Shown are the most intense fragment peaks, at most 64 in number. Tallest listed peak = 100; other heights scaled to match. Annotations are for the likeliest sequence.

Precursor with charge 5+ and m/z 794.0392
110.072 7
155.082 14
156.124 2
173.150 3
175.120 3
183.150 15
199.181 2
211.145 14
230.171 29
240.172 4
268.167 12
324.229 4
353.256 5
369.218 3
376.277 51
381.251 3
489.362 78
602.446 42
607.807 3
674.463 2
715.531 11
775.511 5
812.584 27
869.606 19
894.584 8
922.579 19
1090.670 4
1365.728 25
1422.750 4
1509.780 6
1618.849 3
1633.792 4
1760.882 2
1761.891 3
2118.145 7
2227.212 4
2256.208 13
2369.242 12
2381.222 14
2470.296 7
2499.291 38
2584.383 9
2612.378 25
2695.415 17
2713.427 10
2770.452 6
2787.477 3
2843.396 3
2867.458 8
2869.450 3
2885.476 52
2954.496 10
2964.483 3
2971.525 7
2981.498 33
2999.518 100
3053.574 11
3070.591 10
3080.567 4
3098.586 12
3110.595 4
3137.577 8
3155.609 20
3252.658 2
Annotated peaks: y1+ +K(+229.16) (376.277), y2+ +L (489.362), y3+ +I (602.446), y4+ +L (715.531), y5+ +P (812.584), y6+ +G (869.606), b2+ +(+229.16)-SK(+229.16) (674.463), b3+ +T (775.511), b4+ +F (922.579), b6+ +PA (1090.670), b8+ +C(+57.02)D (1365.728), b9+ +G (1422.750), b10+ +S (1509.780), b12+ +HN (1760.882), b13+ +K(+229.16) (2118.145), b15+ +HN (2369.242), b18-NH3+ (2695.415), b20-NH3+ (2867.458), b21-NH3+ (2981.498), b22-NH3+ (3080.567), b23-NH3+ (3137.577), a4+ (894.584), int. GP (155.082), int. PL-CO (183.150), int. PL (211.145), int. GPL (268.167), int. PLI (324.229), int. GPLI (381.251), imm(H) (110.072), cleaved tag (230.171), b12+ isotope (1761.891)
ID: (+229.16)-SK(+229.16)TFPAC(+57.02)DGSHNK(+229.16)HNELTGDNVGPLILK(+229.16) [0.99]
Modified residues: a TMT 6/10/11-plex tag on the N-terminus, a TMT 6/10/11-plex tag on K2, carbamidomethylation on C7, a TMT 6/10/11-plex tag on K13 and a TMT 6/10/11-plex tag on K28 | Elemental formula: C163[13C]16H289N43[15N]4O51S | Monoisotopic mass: 3965.1604 Da | Explained intensity: 56% | Backbone bonds with an ion: 16 of 27 | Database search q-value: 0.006 | Protein: CDGSH iron-sulfur domain-containing protein 2 (CISD2, Q8N5K1) | Protein's organism: Homo sapiens | Order taken from the database: S1-K2, P5-A6, C7-D8, H11-N12, H14-N15, E16-V22

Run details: Taxon: Homo sapiens. Experimental condition: strain: iPSC line with NKX2-1 GFP and SFTPC tdTomato reporters; material: iPSC-derived alveolar epithelial type 2 cells; genotype: doxycycline-inducible KRAS G12D in AAVS1; extract: whole proteome; tmt mix: doxycycline vs vehicle. Proteins were cut into peptides with trypsin. Spectra were acquired on Q Exactive HF-X. These are deconvoluted peaks, so an ion of higher charge, the precursor included, can appear at its 1+ m/z.